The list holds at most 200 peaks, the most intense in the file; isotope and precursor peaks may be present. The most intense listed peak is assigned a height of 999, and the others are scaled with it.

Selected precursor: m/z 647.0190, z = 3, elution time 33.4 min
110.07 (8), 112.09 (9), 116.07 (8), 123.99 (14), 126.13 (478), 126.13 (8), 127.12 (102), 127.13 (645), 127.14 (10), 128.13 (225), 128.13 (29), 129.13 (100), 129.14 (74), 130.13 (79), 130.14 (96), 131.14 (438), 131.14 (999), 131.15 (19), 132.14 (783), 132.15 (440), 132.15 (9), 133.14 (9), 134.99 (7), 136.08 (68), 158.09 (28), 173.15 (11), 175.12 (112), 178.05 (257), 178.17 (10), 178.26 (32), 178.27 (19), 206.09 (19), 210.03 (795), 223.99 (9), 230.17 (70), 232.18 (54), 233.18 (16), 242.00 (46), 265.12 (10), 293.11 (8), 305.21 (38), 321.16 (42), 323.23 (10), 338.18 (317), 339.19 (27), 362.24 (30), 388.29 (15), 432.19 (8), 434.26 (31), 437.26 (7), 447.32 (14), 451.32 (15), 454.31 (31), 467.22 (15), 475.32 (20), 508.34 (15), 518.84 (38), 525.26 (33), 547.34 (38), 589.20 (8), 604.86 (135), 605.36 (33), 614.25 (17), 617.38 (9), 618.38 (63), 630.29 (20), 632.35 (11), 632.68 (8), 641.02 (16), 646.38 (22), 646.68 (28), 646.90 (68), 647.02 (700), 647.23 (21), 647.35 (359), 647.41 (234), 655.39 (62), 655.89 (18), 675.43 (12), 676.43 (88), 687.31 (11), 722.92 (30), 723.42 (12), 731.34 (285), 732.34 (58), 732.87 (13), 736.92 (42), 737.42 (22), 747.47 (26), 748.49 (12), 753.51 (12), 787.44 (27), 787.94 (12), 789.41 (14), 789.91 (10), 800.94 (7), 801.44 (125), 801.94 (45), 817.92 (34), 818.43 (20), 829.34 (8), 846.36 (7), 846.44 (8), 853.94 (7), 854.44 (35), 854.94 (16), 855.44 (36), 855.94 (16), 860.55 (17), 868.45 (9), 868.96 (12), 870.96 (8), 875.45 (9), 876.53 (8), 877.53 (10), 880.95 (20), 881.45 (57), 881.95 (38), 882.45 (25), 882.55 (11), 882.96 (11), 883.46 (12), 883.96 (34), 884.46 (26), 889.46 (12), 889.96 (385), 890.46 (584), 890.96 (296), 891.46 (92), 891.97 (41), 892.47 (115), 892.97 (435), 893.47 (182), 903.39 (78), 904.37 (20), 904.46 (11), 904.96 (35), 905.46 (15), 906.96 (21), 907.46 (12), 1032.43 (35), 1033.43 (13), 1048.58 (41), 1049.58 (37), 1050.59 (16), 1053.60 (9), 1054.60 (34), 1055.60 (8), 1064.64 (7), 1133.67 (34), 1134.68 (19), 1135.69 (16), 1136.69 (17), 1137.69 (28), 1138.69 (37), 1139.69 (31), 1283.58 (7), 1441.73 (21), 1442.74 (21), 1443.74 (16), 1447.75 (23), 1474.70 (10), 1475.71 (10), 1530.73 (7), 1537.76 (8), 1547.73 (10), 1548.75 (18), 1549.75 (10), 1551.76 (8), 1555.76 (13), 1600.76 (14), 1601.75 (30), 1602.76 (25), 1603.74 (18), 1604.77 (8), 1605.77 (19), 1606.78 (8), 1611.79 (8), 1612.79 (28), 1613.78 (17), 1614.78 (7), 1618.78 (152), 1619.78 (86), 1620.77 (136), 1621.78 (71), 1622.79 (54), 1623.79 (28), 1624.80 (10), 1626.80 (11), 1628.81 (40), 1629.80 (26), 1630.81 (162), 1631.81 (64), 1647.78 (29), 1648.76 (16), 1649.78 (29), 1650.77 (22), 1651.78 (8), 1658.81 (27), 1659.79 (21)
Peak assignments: 175.12 y1 | 338.18 y2 | 467.22 y3 | 630.29 y4 | 731.34 y5 | 846.36 y6 | 903.39 y7 | 1032.43 y8 | 732.87 y9^2 | 789.41 y10^2 | 362.24 b1 | 475.32 b2 | 454.31 b3^2 | 518.84 b4^2 | 547.34 b5^2 | 604.86 b6^2 | 655.39 b7^2 | 736.92 b8^2 | 801.44 b9^2 | 158.09 y1-NH3 | 321.16 y2-NH3 | 829.34 y6-NH3 | 447.32 a2 | 641.02 parent-H2O^3 | 647.02 parent^3 | 112.09 Imm-R-NH3 | 136.08 Imm-Y | 305.21 whole tag | 126.13 reporter ion | 126.13 reporter ion | 127.12 reporter ion | 127.13 reporter ion | 127.14 reporter ion | 128.13 reporter ion | 128.13 reporter ion | 129.13 reporter ion | 129.14 reporter ion | 130.13 reporter ion | 130.14 reporter ion | 131.14 reporter ion | 131.14 reporter ion | 131.15 reporter ion | 132.14 reporter ion | 132.15 reporter ion | 132.15 reporter ion | 133.14 reporter ion | 339.19 y2 M+1 | 605.36 b6^2 M+1 | 647.35 parent^3 M+1 | 655.89 b7^2 M+1 | 732.34 y5 M+1 | 737.42 b8^2 M+1 | 789.91 y10^2 M+1 | 801.94 b9^2 M+1 | 1033.43 y8 M+1
Proposed sequence: (+304.21)-GLK(+304.21)EGDTYEYR
Posterior probability: 99%
Modified residues: a TMTpro tag on the N-terminus and a TMTpro tag on K3; Error: +0.4 ppm; Explained intensity: 53%; Cleavages seen: 10 of 10; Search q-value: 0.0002; Species: Mus musculus; Measured neutral mass: 1938.035 Da; Stretches of unproven order: none

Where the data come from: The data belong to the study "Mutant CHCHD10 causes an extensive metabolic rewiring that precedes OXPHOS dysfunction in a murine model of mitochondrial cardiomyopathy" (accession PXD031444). Sample origin: Mus musculus. The sample: material: heart. Proteins were proteolysed with trypsin. Instrument used: Orbitrap Fusion Lumos. Fragmentation used: HCD.